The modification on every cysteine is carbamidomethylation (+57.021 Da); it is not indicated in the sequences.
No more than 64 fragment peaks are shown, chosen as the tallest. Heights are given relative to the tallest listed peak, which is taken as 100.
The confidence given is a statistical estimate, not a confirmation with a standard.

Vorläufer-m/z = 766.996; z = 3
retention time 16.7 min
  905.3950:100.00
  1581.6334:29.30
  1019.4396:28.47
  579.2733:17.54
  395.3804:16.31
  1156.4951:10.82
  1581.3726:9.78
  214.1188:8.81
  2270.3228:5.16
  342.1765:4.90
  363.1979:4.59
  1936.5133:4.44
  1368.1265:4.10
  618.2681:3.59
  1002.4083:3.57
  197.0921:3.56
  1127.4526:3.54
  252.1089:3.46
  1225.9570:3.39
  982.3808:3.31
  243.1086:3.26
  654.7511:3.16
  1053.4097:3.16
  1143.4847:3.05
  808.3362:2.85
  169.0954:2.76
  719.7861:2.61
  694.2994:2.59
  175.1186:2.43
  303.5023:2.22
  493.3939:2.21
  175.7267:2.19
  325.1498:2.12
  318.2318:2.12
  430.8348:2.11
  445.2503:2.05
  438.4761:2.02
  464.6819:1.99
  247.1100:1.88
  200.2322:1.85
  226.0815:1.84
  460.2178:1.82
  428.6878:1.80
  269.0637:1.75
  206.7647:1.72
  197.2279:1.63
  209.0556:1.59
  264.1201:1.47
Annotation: {"175.1186": "y_1", "197.0921": "b_2-17", "214.1188": "b_2", "243.1086": "int NQ", "252.1089": "int HN", "325.1498": "b_3-17", "342.1765": "b_3", "363.1979": "y_3", "579.2733": "y_5", "694.2994": "y_6", "808.3362": "y_7", "905.3950": "y_8", "1002.4083": "y_9-17", "1019.4396": "y_9", "1143.4847": "b_10", "1156.4951": "y_10"}
Peptide: VNQYDSHNNAHNPNDSETSR
Assignment confidence: confident, 99%
Other candidates: n/a
Theoretical neutral mass: 2297.9646 Da
Share of listed intensity explained: 61%
Cleavages seen: 10 of 19
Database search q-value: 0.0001
Source protein: UDP-N-acetylglucosamine diphosphorylase (A0A3Q0KF45)
Protein positions: 313-332
Protein's organism: Schistosoma mansoni
Measured neutral mass: 2297.966 Da
Order taken from the database: V1-N2, Y4-A10, S16-E17, T18-S19

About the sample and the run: The sample was prepared from Schistosoma mansoni. Experimental condition: material: esophageal fragment; time: adult, 45 days after mouse infection. Protease used: trypsin.